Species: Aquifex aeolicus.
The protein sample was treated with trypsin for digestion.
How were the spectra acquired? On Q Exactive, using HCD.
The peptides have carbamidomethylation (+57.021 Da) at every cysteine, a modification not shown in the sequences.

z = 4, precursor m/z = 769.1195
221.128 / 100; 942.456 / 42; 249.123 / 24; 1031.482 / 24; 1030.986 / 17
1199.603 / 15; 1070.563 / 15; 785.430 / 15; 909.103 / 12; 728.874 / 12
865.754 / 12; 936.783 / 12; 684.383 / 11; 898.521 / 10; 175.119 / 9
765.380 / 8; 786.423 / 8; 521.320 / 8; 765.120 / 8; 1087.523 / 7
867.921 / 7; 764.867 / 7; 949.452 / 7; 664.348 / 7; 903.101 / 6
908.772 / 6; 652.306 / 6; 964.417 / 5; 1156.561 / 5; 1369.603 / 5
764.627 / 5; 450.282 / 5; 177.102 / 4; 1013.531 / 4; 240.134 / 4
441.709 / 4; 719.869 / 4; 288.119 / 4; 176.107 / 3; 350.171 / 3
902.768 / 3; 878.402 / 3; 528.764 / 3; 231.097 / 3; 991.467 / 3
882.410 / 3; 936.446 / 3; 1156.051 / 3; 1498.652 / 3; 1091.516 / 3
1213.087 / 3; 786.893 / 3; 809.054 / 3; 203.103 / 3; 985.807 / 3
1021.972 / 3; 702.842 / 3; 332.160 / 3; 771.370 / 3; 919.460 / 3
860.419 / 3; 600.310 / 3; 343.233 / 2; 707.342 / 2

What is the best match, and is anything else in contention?
TFTEGLNHIYYYDEKEGDITYAFKR (prob. 0.99)

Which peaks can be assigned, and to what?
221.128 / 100 a2; 942.456 / 42 y23+++; 249.123 / 24 b2; 1031.482 / 24 unassigned; 1030.986 / 17 unassigned
1199.603 / 15 y10; 1070.563 / 15 y9; 785.430 / 15 y6; 909.103 / 12 y22+++ 13C; 728.874 / 12 y12++
865.754 / 12 y21+++; 936.783 / 12 unassigned; 684.383 / 11 y5; 898.521 / 10 y7; 175.119 / 9 y1
765.380 / 8 unassigned; 786.423 / 8 unassigned; 521.320 / 8 y4; 765.120 / 8 precursor-NH3++++ 13C; 1087.523 / 7 y17++
867.921 / 7 y14++; 764.867 / 7 precursor-NH3++++; 949.452 / 7 y15++; 664.348 / 7 y11++; 903.101 / 6 unassigned
908.772 / 6 y22+++; 652.306 / 6 unassigned; 964.417 / 5 unassigned; 1156.561 / 5 y18++ 13C; 1369.603 / 5 unassigned
764.627 / 5 unassigned; 450.282 / 5 y3; 177.102 / 4 unassigned; 1013.531 / 4 unassigned; 240.134 / 4 unassigned
441.709 / 4 b8-H2O++; 719.869 / 4 y12-H2O++; 288.119 / 4 internal TEG; 176.107 / 3 unassigned; 350.171 / 3 b3
902.768 / 3 unassigned; 878.402 / 3 unassigned; 528.764 / 3 unassigned; 231.097 / 3 internal TE; 991.467 / 3 y24+++
882.410 / 3 b8-H2O; 936.446 / 3 unassigned; 1156.051 / 3 y18++; 1498.652 / 3 unassigned; 1091.516 / 3 unassigned
1213.087 / 3 y19++; 786.893 / 3 unassigned; 809.054 / 3 y19+++; 203.103 / 3 internal TE-CO; 985.807 / 3 unassigned
1021.972 / 3 unassigned; 702.842 / 3 unassigned; 332.160 / 3 b3-H2O; 771.370 / 3 unassigned; 919.460 / 3 unassigned
860.419 / 3 unassigned; 600.310 / 3 y10++; 343.233 / 2 unassigned; 707.342 / 2 unassigned